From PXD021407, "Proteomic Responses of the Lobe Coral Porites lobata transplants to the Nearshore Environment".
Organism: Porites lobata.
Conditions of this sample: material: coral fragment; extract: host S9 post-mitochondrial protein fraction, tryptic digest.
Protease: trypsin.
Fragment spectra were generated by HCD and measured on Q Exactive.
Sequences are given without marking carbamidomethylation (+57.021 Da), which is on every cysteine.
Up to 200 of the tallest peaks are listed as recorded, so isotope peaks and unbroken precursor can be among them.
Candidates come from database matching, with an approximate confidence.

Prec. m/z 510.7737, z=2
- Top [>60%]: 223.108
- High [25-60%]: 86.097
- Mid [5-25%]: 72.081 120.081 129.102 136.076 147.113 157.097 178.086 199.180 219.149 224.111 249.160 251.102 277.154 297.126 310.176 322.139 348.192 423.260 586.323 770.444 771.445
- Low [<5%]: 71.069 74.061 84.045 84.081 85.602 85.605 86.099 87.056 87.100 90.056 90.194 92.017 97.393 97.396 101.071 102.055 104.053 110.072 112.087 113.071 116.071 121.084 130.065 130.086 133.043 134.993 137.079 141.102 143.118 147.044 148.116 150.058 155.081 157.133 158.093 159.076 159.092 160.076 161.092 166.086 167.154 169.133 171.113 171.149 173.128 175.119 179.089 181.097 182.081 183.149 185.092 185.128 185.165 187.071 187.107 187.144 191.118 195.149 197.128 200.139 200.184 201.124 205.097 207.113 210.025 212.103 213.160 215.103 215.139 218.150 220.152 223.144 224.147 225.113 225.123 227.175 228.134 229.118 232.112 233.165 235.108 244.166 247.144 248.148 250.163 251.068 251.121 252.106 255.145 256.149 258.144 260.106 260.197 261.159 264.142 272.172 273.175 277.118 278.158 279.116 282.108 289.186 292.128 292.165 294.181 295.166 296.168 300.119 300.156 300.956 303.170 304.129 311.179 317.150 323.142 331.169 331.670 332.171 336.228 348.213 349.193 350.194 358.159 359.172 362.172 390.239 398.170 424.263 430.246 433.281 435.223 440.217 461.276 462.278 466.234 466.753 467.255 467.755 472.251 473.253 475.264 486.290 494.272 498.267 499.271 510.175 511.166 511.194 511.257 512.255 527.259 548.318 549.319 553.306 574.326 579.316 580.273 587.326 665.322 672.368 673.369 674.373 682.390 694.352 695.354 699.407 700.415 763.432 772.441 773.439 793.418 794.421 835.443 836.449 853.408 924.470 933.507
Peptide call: SYAIYIYK 99%
Formula: C51H73N9O13
Mass error: +0.1 ppm
Share of listed intensity explained: 63%
Bonds covered: 7 of 7
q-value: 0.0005
Specificity: one end was not made by the enzyme
Stretches of unproven order: none
Assignments: {"147.113": "y1", "310.176": "y2", "423.260": "y3", "586.323": "y4", "699.407": "y5", "770.444": "y6", "933.507": "y7", "251.102": "b2", "322.139": "b3", "435.223": "b4", "129.102": "y1-H2O", "130.086": "y1-NH3", "292.165": "y2-H2O", "304.129": "b3-H2O", "580.273": "b5-H2O", "223.108": "a2", "157.133": "AI-CO internal", "185.128": "AI internal", "207.113": "YA-CO internal", "235.108": "YA internal", "249.160": "IY-CO internal", "277.154": "IY internal", "348.192": "YAI internal", "390.239": "IYI internal", "440.217": "YIY internal", "461.276": "AIYI internal", "511.257": "YAIY internal", "553.306": "IYIY internal", "84.081": "Imm-K-NH3", "86.097": "Imm-L/I", "136.076": "Imm-Y", "87.100": "Imm-L/I 13C", "137.079": "Imm-Y 13C", "148.116": "y1 13C", "224.111": "a2 13C", "225.113": "a2 13C2", "250.163": "IY-CO internal 13C", "252.106": "b2 13C", "278.158": "IY internal 13C", "311.179": "y2 13C", "323.142": "b3 13C", "349.193": "YAI internal 13C", "350.194": "YAI internal 13C2", "424.263": "y3 13C", "462.278": "AIYI internal 13C", "587.326": "y4 13C", "700.415": "y5 13C", "771.445": "y6 13C"}